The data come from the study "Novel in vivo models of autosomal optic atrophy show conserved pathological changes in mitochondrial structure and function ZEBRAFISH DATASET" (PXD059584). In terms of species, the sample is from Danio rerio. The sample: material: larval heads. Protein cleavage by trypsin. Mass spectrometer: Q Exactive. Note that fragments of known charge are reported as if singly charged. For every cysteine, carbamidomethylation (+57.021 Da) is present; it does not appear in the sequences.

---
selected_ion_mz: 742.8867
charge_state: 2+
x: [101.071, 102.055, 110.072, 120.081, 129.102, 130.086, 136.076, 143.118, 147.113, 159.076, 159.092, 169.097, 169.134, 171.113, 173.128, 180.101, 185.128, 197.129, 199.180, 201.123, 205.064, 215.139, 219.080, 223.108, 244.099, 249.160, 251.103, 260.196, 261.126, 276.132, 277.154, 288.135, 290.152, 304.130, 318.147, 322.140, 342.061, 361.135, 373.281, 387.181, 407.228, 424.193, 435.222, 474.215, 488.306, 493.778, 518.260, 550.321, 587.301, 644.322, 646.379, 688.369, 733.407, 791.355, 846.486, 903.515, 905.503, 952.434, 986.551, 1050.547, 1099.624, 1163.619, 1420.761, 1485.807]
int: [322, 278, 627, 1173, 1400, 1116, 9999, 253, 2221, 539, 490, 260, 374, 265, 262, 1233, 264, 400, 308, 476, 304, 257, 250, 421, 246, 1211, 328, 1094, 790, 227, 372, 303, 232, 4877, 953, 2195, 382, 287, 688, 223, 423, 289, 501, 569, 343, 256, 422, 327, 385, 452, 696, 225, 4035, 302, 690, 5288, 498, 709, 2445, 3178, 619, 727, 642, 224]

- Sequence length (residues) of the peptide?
  Length: 14 residues.

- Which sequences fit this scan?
  ASYLM(ox)GISSADLIK [0.99]

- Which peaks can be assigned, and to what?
  129.102	y1-H2O
130.086	y1-NH3
136.076	imm Y
143.118	internal GI-CO
147.113	y1
159.076	b2
171.113	internal GI
173.128	internal IS-CO
201.123	internal IS
205.064	internal M(ox)G
223.108	internal SY-CO
249.160	internal YL-CO
251.103	internal SY
260.196	y2
261.126	internal LM(ox)
277.154	internal YL
304.130	b3-H2O
318.147	internal LM(ox)G
322.140	b3
361.135	internal SSAD
373.281	y3
407.228	a4
424.193	internal YLM(ox)
435.222	b4
488.306	y4
518.260	b5-CH4SO
646.379	y6
688.369	b7-CH4SO
733.407	y7
846.486	y8
903.515	y9
986.551	y10-CH4SO
1050.547	y10
1163.619	y11

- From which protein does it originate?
  Myosin-7B (myh7bb, E9QF07), residues 381 to 394.

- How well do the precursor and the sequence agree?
  Calc. m/z 742.8869, error -0.3 ppm.